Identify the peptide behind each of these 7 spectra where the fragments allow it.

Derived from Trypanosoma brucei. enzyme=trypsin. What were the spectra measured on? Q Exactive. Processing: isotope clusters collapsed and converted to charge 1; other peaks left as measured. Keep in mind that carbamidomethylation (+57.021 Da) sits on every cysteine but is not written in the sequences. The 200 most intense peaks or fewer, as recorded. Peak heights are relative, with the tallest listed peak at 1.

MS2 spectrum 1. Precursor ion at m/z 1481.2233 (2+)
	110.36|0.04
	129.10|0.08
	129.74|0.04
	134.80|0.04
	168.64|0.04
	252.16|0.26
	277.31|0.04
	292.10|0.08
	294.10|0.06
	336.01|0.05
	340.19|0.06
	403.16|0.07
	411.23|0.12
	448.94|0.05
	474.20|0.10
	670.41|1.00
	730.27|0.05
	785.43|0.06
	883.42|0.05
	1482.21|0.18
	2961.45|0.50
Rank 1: [-17.0265]-QQYAADKLTASEELGDLMSAADPELAIK
Reliability: 0.60
Other candidates: something unlisted (confidence 0.40)
Fragment annotation: y1-H2O 129.10; internal PEL 340.19; b3 403.16; internal PELA 411.23; b4 474.20; y6 670.41; y7 785.43; b8-H2O 883.42; precursor 2961.45

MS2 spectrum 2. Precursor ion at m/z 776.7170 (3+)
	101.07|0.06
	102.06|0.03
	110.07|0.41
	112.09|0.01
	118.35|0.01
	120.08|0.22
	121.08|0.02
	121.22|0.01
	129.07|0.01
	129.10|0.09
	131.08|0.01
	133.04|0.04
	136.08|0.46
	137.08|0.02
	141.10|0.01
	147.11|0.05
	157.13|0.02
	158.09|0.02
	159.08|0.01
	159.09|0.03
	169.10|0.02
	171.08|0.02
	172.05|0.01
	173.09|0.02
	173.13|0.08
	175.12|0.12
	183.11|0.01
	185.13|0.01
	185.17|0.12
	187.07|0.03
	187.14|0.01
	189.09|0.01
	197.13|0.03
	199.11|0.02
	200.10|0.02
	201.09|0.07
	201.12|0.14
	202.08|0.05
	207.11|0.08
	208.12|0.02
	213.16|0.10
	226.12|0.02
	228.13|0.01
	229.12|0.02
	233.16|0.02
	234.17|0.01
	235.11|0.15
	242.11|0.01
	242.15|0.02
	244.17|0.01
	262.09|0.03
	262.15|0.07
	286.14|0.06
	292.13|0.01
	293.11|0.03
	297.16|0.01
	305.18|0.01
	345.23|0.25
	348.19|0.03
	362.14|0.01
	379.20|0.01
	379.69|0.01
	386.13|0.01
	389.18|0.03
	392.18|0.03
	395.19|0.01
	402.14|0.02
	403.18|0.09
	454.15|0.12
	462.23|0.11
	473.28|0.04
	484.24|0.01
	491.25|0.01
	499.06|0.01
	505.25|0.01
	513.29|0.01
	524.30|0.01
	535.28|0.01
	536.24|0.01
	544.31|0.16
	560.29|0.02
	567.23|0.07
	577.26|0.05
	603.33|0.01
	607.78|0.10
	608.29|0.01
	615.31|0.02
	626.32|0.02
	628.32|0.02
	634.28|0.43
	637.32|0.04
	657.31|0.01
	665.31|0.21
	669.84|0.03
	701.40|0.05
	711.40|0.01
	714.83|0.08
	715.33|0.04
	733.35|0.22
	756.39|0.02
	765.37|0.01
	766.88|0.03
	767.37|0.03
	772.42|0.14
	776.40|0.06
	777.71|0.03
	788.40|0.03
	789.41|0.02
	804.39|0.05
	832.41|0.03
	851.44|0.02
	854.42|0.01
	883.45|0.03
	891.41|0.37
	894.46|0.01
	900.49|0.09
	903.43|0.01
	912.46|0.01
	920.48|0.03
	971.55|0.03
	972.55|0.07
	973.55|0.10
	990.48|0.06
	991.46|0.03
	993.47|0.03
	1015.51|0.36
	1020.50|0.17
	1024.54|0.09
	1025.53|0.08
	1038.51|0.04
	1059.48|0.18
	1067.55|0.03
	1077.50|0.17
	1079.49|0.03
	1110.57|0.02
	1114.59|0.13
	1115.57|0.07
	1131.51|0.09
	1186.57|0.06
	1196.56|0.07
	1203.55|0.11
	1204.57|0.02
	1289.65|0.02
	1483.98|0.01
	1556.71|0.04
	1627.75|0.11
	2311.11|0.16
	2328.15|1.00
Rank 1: RMDYVPEVSHVDQAIQDGIR
Reliability: 0.99
Molecular formula: C99H158N30O33S
Error: -1.6 ppm
Bonds covered: 12 of 19
Organism: Trypanosoma brucei
Fragment annotation: immonium Q 101.07; immonium E 102.06; immonium H 110.07; immonium R-NH3 112.09; immonium Y 136.08; immonium Y M+1 137.08; y1-NH3 158.09; y1 175.12; y5-NH3(2+) 286.14; y3 345.23; b3 403.18; b10(2+) 607.78; y11(2+) 626.32; b11(2+) 657.31; b5 665.31; y12(2+) 669.84; y6 701.40; b12(2+) 714.83; b12(2+) M+1 715.33; y7 772.42; y15(2+) 832.41; y8-NH3 883.45; b7 891.41; y8 900.49; b8 990.48; y9 1015.51; b9-H2O 1059.48; b9 1077.50; y10 1114.59; b10-H2O 1196.56; b13 1556.71; b14 1627.75; precursor 2328.15

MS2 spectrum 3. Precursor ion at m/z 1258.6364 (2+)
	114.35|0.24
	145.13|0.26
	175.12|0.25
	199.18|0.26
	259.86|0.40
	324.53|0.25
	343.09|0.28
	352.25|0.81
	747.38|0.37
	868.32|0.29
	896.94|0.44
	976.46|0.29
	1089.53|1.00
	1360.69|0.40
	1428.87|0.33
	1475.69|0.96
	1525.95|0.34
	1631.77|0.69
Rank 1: IIEEGPVFGVDASIINDMEAAAVR
Reliability: 0.90
Molecular formula: C110H178N28O37S
Error: -1.8 ppm
Bonds covered: 7 of 23
Organism: Trypanosoma brucei
Fragment annotation: y1 175.12; a2 199.18; y7 747.38; y9 976.46; y10 1089.53; y13 1360.69; y14 1475.69; y16 1631.77

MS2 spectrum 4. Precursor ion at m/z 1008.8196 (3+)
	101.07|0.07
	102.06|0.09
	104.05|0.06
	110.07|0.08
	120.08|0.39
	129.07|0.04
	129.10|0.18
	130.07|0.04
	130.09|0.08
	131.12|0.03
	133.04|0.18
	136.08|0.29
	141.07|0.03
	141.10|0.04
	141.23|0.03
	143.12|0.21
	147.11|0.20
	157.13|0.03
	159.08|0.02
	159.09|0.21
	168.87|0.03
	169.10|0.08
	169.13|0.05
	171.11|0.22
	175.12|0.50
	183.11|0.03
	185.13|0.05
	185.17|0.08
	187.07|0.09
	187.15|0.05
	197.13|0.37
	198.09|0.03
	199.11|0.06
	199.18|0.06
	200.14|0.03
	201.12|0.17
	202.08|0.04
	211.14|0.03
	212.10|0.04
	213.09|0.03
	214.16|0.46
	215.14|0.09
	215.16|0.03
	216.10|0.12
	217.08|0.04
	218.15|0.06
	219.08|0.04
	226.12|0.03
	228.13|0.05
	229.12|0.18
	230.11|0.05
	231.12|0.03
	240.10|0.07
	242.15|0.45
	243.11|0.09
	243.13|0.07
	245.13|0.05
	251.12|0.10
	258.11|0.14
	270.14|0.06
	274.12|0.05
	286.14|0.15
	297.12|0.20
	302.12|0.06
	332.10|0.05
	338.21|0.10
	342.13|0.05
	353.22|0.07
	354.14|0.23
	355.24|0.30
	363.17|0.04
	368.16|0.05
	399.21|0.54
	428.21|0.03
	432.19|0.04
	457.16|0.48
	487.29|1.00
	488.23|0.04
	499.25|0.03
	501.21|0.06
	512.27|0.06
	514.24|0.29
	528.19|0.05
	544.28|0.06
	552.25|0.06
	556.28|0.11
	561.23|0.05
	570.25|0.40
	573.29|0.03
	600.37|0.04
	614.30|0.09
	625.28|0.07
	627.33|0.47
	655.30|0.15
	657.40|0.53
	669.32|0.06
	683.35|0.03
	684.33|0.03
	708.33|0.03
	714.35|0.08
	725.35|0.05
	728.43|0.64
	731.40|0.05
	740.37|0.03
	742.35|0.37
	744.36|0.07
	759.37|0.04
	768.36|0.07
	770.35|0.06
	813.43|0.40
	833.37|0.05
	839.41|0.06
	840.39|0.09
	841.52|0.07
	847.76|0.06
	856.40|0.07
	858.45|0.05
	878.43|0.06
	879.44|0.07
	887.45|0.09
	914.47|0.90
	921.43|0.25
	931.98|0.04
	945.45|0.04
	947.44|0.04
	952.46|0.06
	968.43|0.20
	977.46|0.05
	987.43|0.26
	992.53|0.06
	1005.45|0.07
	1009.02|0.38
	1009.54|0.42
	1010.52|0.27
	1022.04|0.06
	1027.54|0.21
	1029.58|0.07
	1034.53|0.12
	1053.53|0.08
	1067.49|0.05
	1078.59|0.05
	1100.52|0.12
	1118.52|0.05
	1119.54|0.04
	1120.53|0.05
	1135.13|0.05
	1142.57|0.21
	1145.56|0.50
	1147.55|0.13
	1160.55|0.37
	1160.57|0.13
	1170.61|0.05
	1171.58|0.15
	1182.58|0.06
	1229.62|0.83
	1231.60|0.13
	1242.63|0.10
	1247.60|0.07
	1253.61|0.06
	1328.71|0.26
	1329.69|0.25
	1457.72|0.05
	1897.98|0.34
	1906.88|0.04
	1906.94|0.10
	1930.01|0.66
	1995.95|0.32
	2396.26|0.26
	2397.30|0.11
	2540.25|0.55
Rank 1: QLLCGNTSMIFTNSEVSDITSVLDSHR
Reliability: 0.99
Molecular formula: C126H206N36O46S2
Error: +1.4 ppm
Bonds covered: 15 of 26
Organism: Trypanosoma brucei
Fragment annotation: a1 101.07; immonium E 102.06; immonium M 104.05; immonium H 110.07; immonium F 120.08; immonium C(cam) 133.04; y1 175.12; a2 214.16; a2 M+1 215.16; b2 242.15; internal CGN 332.10; b3-NH3 338.21; b3 355.24; internal FTN 363.17; y3 399.21; y4 514.24; y5 627.33; b6-NH3 669.32; b7-NH3 770.35; y7 813.43; b8-H2O 856.40; y8 914.47; y17-NH3(2+) 945.45; a9 977.46; b9-H2O 987.43; b9 1005.45; y18(2+) 1010.52; y9 1027.54; b10-H2O 1100.52; b10 1118.52; y20(2+) 1119.54; y10 1142.57; y11 1229.62; b11-H2O 1247.60; y13 1457.72; y17 1906.94

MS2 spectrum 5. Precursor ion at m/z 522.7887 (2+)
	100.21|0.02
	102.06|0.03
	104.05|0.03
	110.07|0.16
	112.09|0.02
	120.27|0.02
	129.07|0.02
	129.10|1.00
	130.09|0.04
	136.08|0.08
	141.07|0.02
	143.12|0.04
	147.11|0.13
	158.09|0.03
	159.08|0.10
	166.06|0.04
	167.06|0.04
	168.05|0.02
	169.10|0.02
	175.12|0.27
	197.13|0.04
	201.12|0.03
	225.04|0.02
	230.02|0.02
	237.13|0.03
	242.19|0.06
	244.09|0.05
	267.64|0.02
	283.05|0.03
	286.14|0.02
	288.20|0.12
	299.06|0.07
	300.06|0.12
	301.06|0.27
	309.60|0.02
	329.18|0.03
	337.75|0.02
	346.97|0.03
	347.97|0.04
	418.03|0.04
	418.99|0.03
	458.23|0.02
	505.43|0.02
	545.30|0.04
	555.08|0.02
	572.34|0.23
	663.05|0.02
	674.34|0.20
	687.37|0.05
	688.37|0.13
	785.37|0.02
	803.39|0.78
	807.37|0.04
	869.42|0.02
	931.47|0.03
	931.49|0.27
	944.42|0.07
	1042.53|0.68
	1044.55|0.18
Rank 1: LKEEQEIR
Reliability: 0.95
Molecular formula: C44H77N13O16
Error: +1.6 ppm
Bonds covered: 6 of 7
Organism: Trypanosoma brucei
Fragment annotation: immonium E 102.06; immonium R-NH3 112.09; y1-NH3 158.09; y1 175.12; b2 242.19; y2 288.20; y4 545.30; y5 674.34; y6-H2O 785.37; y6 803.39; y7 931.49

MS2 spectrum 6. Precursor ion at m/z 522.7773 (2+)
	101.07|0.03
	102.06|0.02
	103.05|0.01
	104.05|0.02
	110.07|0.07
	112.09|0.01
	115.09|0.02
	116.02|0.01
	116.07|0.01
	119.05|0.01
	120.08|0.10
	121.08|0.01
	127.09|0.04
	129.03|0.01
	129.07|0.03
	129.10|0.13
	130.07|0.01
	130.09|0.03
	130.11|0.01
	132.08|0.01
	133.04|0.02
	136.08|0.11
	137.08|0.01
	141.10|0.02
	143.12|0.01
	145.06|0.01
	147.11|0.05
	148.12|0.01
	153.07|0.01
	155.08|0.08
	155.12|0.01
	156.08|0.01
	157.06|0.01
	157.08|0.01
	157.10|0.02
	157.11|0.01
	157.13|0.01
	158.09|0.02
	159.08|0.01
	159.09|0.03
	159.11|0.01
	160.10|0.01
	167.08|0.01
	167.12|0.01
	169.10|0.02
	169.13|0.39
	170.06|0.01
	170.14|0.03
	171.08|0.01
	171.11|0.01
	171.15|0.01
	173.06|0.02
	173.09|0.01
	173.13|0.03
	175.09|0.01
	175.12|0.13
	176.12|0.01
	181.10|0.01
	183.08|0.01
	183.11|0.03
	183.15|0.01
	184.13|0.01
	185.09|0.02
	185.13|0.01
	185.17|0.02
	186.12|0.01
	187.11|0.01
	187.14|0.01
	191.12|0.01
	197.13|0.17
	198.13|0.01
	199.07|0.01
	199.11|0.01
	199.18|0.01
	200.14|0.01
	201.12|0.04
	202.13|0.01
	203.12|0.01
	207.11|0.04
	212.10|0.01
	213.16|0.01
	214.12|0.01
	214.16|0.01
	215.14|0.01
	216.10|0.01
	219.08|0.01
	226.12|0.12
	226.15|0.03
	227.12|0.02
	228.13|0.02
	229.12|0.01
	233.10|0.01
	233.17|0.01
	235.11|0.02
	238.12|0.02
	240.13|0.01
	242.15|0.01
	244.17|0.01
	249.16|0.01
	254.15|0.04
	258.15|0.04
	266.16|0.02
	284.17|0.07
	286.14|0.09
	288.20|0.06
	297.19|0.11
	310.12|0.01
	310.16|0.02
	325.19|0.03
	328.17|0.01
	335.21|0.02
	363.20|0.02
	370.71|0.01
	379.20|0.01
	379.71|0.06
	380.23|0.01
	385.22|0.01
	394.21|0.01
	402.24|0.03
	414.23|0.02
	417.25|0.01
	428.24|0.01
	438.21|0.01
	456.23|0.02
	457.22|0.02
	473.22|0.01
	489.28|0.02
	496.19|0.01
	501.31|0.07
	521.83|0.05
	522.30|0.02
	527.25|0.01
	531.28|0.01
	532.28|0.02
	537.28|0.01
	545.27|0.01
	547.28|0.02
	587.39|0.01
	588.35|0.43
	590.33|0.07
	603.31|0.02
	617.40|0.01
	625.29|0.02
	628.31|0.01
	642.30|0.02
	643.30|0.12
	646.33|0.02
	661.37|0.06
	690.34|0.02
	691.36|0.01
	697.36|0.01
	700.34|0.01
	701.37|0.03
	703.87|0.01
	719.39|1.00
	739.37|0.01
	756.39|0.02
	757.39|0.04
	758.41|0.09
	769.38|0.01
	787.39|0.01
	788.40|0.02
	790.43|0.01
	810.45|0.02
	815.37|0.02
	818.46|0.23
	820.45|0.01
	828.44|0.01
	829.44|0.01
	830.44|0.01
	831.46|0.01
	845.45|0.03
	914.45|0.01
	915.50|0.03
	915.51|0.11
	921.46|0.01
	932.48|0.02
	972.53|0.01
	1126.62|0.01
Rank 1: QKQEELNR
Reliability: 0.30
Other candidates: something unlisted (confidence 0.70)
Fragment annotation: a1 101.07; immonium E 102.06; immonium R-NH3 112.09; y1-H2O 157.11; y1-NH3 158.09; y1 175.12; y1 M+1 176.12; b2-NH3 240.13; b3 385.22; y3 402.24; y4 531.28; b5-H2O 625.29; b5 643.30; b6-NH3 739.37; b6 756.39; y6 788.40

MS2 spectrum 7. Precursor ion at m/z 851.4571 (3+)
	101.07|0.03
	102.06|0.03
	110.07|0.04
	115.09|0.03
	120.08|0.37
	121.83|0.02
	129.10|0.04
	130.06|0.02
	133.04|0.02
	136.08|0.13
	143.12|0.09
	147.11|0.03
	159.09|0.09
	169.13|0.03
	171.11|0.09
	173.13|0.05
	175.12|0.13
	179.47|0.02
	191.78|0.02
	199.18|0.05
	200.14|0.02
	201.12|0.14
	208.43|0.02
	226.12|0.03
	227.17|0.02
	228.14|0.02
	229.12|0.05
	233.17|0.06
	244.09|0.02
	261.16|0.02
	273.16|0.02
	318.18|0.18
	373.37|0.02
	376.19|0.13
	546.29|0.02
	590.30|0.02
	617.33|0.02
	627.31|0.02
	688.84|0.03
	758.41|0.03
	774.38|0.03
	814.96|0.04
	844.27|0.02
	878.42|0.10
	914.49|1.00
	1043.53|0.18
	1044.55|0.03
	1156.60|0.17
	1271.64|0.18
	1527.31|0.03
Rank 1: no reliable match